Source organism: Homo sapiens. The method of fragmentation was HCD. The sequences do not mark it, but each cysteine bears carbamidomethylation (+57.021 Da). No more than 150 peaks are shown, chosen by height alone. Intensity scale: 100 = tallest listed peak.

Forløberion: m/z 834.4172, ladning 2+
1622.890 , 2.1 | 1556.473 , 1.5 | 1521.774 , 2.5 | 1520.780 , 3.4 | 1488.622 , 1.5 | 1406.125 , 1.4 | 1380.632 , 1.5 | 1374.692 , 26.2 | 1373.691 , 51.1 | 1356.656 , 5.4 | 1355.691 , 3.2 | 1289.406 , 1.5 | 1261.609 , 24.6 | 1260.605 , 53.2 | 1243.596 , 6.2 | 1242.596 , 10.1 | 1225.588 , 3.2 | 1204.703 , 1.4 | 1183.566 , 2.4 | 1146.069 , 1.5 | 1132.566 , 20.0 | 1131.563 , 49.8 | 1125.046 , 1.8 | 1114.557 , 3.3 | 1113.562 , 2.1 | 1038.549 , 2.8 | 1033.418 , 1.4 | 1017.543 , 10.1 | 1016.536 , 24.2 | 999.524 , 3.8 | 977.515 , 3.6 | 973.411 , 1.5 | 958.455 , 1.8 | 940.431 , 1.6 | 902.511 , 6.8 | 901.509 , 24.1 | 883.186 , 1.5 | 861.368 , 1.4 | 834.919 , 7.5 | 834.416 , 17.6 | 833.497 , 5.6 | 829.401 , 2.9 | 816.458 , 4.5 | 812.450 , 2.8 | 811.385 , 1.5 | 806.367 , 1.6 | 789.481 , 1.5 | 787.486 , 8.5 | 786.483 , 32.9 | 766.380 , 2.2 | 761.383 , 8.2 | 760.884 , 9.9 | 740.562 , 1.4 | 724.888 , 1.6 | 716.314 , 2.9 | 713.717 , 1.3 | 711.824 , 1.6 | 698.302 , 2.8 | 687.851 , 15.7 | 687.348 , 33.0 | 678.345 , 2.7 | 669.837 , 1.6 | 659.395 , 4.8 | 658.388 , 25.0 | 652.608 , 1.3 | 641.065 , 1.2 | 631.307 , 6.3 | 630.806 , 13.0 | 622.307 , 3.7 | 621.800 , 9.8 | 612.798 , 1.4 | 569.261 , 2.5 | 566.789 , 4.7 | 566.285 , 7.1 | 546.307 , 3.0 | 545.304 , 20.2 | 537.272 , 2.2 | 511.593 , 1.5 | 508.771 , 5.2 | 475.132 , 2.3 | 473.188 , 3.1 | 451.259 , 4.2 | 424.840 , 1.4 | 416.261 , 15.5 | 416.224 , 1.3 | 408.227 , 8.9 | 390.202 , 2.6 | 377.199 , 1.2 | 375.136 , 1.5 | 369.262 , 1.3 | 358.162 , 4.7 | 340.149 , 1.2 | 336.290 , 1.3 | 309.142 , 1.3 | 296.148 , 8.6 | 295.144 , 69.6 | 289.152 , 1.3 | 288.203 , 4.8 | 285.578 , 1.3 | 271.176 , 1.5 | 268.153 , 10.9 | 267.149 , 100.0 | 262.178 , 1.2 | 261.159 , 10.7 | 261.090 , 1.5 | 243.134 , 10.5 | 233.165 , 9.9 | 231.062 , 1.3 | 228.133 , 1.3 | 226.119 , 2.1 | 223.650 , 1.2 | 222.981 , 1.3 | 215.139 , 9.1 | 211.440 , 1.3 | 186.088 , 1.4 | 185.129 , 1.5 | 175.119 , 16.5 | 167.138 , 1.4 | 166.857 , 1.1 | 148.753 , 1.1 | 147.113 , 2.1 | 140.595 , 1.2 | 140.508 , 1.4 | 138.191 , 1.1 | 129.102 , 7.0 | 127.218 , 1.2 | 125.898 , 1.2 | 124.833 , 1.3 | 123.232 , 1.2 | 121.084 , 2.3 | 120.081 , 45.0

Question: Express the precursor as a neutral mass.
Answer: Result 1666.820 Da; calc: (m/z − 1.00728) × 2.

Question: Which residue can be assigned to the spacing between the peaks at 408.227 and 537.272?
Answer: They sit 129.045 apart, and that matches glutamate (E) (residue mass 129.043).

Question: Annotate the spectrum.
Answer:
267.149 → a2
295.144 → b2
1260.605 → y10
1373.691 → y11
1131.563 → y9
120.081 → immonium F
687.348 → y11++
786.483 → y6
1374.692 → y11 isotope
658.388 → y5
1261.609 → y10 isotope
1016.536 → y8
901.509 → y7
545.304 → y4
1132.566 → y9 isotope
834.416 → precursor++
175.119 → y1
687.851 → y11++ isotope
416.261 → y3
630.806 → y10++
268.153 → a2 isotope
261.159 → FL internal
243.134 → LE internal
1242.596 → y10-H2O
1017.543 → y8 isotope
233.165 → FL-CO internal
760.884 → y12++
621.800 → y10-H2O++
215.139 → LE-CO internal
408.227 → b3
296.148 → b2 isotope
787.486 → y6 isotope
761.383 → y12++ isotope
834.919 → precursor++ isotope
566.285 → y9++
902.511 → y7 isotope
631.307 → y10++ isotope
1243.596 → y10-H2O isotope
1356.656 → y11-NH3
508.771 → y8++
288.203 → y2
659.395 → y5 isotope
358.162 → LED internal
566.789 → y9++ isotope
451.259 → y7++
622.307 → y10-H2O++ isotope
1355.691 → y11-H2O
473.188 → LEDD internal
546.307 → y4 isotope
678.345 → y11-H2O++
390.202 → FLE internal
121.084 → immonium F isotope
475.132 → EDDD internal
537.272 → b4
1113.562 → y9-H2O
1380.632 → b11
271.176 → y2-NH3
231.062 → DD internal
340.149 → LED-H2O internal

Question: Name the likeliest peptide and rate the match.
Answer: FFLEDDDKLEQIR (99%)

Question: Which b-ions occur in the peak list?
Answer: b2, b3, b4 and b11.